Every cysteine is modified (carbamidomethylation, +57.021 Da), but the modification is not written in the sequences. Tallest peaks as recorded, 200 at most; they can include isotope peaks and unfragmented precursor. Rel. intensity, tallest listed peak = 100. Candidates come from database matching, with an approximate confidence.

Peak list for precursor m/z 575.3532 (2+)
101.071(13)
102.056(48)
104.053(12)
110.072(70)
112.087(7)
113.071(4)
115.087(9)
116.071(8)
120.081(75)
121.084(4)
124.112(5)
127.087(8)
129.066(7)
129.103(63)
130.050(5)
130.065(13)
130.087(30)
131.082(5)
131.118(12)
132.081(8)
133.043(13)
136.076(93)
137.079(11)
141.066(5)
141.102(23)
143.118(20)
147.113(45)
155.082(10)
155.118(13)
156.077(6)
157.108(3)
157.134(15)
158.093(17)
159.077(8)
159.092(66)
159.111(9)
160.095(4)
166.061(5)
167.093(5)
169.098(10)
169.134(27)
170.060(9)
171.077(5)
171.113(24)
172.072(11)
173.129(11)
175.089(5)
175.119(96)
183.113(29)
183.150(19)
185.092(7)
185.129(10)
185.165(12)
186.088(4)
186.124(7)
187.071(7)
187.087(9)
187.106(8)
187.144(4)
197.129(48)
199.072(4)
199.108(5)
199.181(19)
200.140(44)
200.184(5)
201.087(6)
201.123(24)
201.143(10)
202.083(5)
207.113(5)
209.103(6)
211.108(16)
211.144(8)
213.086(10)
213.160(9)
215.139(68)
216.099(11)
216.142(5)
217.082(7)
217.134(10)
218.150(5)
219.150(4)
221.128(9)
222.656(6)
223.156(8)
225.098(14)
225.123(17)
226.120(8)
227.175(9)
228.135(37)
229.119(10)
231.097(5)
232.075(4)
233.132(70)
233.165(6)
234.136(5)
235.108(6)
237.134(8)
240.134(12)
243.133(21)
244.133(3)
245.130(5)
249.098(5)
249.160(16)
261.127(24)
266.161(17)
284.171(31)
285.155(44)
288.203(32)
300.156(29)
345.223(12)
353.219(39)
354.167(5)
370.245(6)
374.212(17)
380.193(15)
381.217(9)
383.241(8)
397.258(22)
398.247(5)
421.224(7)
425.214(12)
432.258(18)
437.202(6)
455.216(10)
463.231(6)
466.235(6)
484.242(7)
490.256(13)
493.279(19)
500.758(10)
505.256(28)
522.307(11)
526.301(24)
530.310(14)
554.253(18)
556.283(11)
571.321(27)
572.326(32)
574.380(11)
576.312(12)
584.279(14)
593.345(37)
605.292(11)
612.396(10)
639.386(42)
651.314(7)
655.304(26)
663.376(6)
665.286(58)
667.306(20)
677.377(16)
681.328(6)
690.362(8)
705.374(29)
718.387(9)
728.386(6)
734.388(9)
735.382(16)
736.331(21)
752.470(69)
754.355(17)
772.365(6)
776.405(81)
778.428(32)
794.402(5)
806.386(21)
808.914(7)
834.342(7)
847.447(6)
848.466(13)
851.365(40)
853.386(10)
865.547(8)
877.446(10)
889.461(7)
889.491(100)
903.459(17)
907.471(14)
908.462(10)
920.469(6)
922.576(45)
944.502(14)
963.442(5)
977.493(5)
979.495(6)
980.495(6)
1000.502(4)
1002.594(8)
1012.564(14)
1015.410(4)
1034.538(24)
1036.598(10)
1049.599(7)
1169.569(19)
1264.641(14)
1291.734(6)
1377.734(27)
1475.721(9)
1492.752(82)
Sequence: LNGLLLEHIK
Est. probability: 95%
Competing matches: none
Matched intensity: 18%; Backbone bonds with an ion: 7 of 9; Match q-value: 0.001; Residues the ladder does not order: L1-N2, H8-I9
What each peak is:
  110.072 Imm-H
  752.470 y6
  129.103 y1-H2O
  102.056 Imm-E
  922.576 y8
  147.113 y1
  200.140 a2
  285.155 b3
  639.386 y5
  228.135 b2
  130.087 y1-NH3
  526.301 y4
  397.258 y3
  211.108 b2-NH3
  381.217 b4-NH3
  865.547 y7
  370.245 a4
  398.247 b4

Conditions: Origin (species): Trypanosoma brucei. The sample: material: cells; time: bloodstream form. Proteins were cut into peptides with trypsin. Instrument = Q Exactive. These are deconvoluted peaks, so an ion of higher charge, the precursor included, can appear at its 1+ m/z.